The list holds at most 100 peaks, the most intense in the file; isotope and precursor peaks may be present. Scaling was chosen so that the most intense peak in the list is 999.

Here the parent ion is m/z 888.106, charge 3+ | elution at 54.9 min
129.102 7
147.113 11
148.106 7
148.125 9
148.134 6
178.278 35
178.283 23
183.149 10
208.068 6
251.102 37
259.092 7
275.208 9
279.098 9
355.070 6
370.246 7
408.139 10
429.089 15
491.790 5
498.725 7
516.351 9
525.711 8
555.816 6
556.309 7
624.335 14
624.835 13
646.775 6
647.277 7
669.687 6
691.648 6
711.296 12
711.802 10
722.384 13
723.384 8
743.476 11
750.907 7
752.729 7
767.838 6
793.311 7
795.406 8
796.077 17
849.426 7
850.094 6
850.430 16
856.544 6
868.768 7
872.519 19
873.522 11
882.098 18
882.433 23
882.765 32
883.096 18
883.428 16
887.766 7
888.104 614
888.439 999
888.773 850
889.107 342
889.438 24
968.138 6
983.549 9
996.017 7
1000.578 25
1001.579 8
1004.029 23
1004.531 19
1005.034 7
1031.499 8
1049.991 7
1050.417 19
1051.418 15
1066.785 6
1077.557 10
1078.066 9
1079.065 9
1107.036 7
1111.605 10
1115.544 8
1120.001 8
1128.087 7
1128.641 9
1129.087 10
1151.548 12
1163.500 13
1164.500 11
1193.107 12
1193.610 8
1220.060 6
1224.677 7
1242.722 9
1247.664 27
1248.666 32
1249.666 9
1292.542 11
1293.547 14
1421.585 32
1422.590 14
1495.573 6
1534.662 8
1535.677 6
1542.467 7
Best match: DYETFHQEIEELQQENLQLKK
How sure: near certain
Modifications: none
Calculated mass: 2661.2922 Da
Backbone bonds with an ion: 16 of 20
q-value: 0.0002
Protein: Cell cycle protein GpsB (gpsB, P0CI74)
Neutral mass: 2661.296 Da
Order not shown by the fragments: D1-Y2, Q7-E8, N16-L17, Q18-L19
Fragment assignments: precursor³⁺ M+1 (888.439), precursor³⁺ M+2 (888.773), precursor³⁺ (888.104), precursor³⁺ M+3 (889.107), a2 (251.102), b11 (1421.585), precursor-H2O³⁺ M+2 (882.765), y8 (1000.578), y16²⁺ (1004.029), precursor-H2O³⁺ M+1 (882.433), b8 (1050.417), y7 (872.519), y16²⁺ M+1 (1004.531), precursor-H2O³⁺ (882.098), precursor-H2O³⁺ M+3 (883.096), b8 M+1 (1051.418), b10 M+1 (1293.547), b11 M+1 (1422.590), b9 (1163.500), b11²⁺ (711.296), b10 (1292.542), y7 M+1 (873.522), b9 M+1 (1164.500), y6 (743.476), y1 (147.113), b11²⁺ M+1 (711.802), y17²⁺ (1077.557), y9-NH3 (1111.605), b3 (408.139), y4 (516.351), y8-NH3 (983.549), y17²⁺ M+1 (1078.066), y2 (275.208), b2 (279.098), y9 (1128.641), b12 (1534.662), y19³⁺ (795.406), y8 M+1 (1001.579), b8²⁺ (525.711), y1-H2O (129.102), QLK internal (370.246), b10²⁺ M+1 (647.277), b6 (793.311), y18²⁺ (1128.087), y16²⁺ M+2 (1005.034), y9-NH3²⁺ (556.309), y9-H2O²⁺ (555.816), b10²⁺ (646.775), b12 M+1 (1535.677), b12²⁺ (767.838), y8-H2O²⁺ (491.790)

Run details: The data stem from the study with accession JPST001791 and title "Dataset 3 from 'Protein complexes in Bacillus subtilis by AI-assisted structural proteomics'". Organism of origin: Bacillus subtilis subsp. subtilis str. 168. Sample details: strain: 168; material: cells, soluble proteome; treatment: in-cell crosslinking with DSSO; extract: crosslinked peptides enriched by cation exchange and size exclusion chromatography. The protease here was trypsin. MS used: Orbitrap Fusion Lumos.